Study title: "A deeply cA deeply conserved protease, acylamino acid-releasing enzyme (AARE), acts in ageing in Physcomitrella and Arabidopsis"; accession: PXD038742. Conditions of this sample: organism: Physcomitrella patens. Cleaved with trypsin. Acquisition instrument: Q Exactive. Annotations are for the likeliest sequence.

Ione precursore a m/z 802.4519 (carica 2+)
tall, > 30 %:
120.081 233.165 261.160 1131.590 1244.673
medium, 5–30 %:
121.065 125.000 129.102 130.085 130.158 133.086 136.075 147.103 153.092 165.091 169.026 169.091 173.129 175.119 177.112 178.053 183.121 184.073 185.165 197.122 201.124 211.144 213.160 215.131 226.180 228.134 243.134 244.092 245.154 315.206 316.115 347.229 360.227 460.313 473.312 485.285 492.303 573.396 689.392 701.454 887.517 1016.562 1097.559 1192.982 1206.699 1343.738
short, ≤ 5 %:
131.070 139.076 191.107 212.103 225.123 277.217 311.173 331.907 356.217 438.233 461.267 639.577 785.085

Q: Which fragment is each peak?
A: 120.081 -> Imm-F, 129.102 -> y1-H2O, 130.085 -> y1-NH3, 173.129 -> int. LS-CO, 185.165 -> int. LV-CO, 201.124 -> int. LS, 213.160 -> int. LV, 233.165 -> a2, 244.092 -> int. DQ, 261.160 -> b2, 316.115 -> int. DEA, 347.229 -> y3, 360.227 -> b3, 460.313 -> y4, 473.312 -> b4, 573.396 -> y5, 701.454 -> y6, 887.517 -> y8, 1016.562 -> y9, 1131.590 -> y10, 1244.673 -> y11, 1343.738 -> y12

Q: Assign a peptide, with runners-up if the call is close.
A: FLVLDEADQLLSIK, 0.99

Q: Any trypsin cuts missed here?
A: No missed sites.

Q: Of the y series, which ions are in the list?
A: y3, y4, y5, y6, y8, y9, y10, y11 and y12.

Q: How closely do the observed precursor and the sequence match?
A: The deviation from the calculated m/z of 802.4507 is +1.5 ppm.

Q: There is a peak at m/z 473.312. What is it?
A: What appears at m/z 473.312 is b4, namely the first 4 residues (FLVL), charge 1+.